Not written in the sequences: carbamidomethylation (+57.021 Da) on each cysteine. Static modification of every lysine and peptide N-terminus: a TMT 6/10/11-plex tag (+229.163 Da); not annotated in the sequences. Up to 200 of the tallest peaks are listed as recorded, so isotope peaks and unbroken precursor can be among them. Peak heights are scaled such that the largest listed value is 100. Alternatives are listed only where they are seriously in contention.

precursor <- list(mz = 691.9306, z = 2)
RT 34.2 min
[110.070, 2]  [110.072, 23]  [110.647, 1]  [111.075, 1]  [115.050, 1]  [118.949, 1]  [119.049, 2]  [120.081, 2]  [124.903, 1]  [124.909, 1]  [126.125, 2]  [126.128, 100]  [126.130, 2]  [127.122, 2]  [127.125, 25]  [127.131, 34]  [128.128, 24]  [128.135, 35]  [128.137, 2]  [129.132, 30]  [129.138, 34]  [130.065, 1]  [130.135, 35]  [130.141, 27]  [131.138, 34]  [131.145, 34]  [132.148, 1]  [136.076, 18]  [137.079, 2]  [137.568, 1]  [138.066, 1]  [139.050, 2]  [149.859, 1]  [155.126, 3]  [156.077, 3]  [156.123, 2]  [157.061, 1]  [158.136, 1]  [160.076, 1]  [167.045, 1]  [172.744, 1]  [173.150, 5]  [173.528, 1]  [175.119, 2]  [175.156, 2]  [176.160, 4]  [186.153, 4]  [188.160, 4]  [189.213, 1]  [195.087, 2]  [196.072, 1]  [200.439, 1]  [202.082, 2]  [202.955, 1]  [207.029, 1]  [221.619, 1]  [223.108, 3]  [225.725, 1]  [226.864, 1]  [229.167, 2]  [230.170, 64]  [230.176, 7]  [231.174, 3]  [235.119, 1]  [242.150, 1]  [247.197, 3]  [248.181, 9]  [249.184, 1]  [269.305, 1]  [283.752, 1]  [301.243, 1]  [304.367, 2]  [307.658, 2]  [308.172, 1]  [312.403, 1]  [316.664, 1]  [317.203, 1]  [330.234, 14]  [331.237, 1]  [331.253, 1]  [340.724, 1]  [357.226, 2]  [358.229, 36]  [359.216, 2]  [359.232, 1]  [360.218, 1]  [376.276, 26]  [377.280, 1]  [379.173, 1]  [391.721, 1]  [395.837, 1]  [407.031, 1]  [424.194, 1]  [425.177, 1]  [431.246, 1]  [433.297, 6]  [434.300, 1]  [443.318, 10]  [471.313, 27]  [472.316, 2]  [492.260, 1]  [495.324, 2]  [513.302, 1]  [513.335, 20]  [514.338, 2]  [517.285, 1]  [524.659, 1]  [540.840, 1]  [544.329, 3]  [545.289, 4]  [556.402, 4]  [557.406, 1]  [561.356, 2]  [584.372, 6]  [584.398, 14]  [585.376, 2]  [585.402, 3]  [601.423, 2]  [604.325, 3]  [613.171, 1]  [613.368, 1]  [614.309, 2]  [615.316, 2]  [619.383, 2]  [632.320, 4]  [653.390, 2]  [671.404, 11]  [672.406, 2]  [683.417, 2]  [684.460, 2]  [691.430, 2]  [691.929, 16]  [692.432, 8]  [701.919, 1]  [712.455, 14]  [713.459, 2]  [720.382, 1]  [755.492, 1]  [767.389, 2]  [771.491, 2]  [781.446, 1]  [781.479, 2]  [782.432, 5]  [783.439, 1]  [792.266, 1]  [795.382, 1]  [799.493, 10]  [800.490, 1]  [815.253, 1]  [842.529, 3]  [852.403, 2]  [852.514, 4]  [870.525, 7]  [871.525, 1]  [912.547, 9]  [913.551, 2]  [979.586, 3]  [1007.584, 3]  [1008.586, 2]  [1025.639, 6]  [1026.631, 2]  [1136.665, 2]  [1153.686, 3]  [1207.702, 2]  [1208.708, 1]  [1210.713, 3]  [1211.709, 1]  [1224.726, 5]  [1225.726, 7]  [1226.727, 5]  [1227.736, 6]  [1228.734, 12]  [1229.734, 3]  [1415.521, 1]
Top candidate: QLLQSAHK
Match probability: 99%
Lower-ranked matches: none
Modified residues: only the fixed ones
Elemental formula: C56[13C]8H109N15[15N]2O16
Share of listed intensity explained: 77%
Observed mass: 1381.847 Da
What each peak is:
110.072  immonium H
111.075  immonium H iso1
126.125  reporter ion
126.128  reporter ion
126.130  reporter ion
127.122  reporter ion
127.125  reporter ion
127.131  reporter ion
128.128  reporter ion
128.135  reporter ion
128.137  reporter ion
129.132  reporter ion
129.138  reporter ion
130.135  reporter ion
130.141  reporter ion
131.138  reporter ion
131.145  reporter ion
132.148  reporter ion iso1
230.170  intact tag
231.174  intact tag iso1
242.150  int(LQ)
330.234  a1+
331.237  a1+ iso1
358.229  b1+
359.232  b1+ iso1
376.276  y1+
377.280  y1+ iso1
391.721  y5-NH3++
424.194  int(QSAH)
443.318  a2+
471.313  b2+
472.316  b2+ iso1
495.324  y2-H2O+
513.335  y2+
514.338  y2+ iso1
556.402  a3+
557.406  a3+ iso1
584.372  y3+
584.398  b3+
585.376  y3+ iso1
585.402  b3+ iso1
653.390  y4-H2O+
671.404  y4+
672.406  y4+ iso1
683.417  parent-NH3++
684.460  a4+
691.929  parent++
692.432  parent++ iso1
712.455  b4+
713.459  b4+ iso1
771.491  a5+
781.446  y5-H2O+
781.479  b5-H2O+
782.432  y5-NH3+
783.439  y5-NH3+ iso1
799.493  b5+
800.490  b5+ iso1
842.529  a6+
852.514  b6-H2O+
870.525  b6+
871.525  b6+ iso1
912.547  y6+
913.551  y6+ iso1
979.586  a7+
1007.584  b7+
1008.586  b7+ iso1
1025.639  y7+

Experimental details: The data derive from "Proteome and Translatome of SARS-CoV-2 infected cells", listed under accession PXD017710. Source organism: Homo sapiens. Digestion: trypsin. Mass spectrometer: Q Exactive HF. Fragmentation method: HCD.